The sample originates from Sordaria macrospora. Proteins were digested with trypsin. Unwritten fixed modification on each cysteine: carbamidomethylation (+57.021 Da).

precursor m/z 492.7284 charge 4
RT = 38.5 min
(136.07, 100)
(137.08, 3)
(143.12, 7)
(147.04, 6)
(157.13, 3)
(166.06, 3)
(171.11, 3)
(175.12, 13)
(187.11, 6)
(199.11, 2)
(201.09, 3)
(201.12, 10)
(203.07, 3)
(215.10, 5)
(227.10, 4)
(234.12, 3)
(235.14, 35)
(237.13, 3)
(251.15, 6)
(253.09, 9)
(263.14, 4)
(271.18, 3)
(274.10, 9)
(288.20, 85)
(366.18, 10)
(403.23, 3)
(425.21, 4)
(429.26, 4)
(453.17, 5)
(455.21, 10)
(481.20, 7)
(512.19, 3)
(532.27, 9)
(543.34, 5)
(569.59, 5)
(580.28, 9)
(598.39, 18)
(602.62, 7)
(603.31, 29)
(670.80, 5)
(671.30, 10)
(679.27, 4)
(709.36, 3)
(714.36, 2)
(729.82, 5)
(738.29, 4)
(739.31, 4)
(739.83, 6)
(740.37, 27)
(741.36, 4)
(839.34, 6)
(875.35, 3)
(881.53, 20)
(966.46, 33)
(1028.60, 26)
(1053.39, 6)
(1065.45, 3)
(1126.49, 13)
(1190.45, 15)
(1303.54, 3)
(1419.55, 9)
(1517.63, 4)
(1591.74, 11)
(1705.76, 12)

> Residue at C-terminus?
Arginine, i.e. R.

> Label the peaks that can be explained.
136.07 -> immonium Y; 175.12 -> y(1); 187.11 -> internal-VD-CO; 199.11 -> internal-PE-CO; 201.09 -> internal-AE; 215.10 -> internal-VD; 227.10 -> internal-PE; 235.14 -> a(2); 251.15 -> internal-LH; 253.09 -> internal-HD; 263.14 -> b(2); 271.18 -> y(2)-NH3; 288.20 -> y(2); 366.18 -> internal-DLH; 403.23 -> y(3); 453.17 -> internal-HAED; 481.20 -> internal-DLHD; 512.19 -> internal-HDVC; 532.27 -> y(4); 603.31 -> y(5); 670.80 -> y(11) 2+; 679.27 -> internal-PEHAED; 740.37 -> y(6); 966.46 -> y(8); 1126.49 -> y(9); 1705.76 -> y(14)

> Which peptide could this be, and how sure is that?
YVDLHDVCPEHAEDLR (confidence 99%)

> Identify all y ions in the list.
y1, y2, y3, y4, y5, y6, y8, y9, y11 and y14.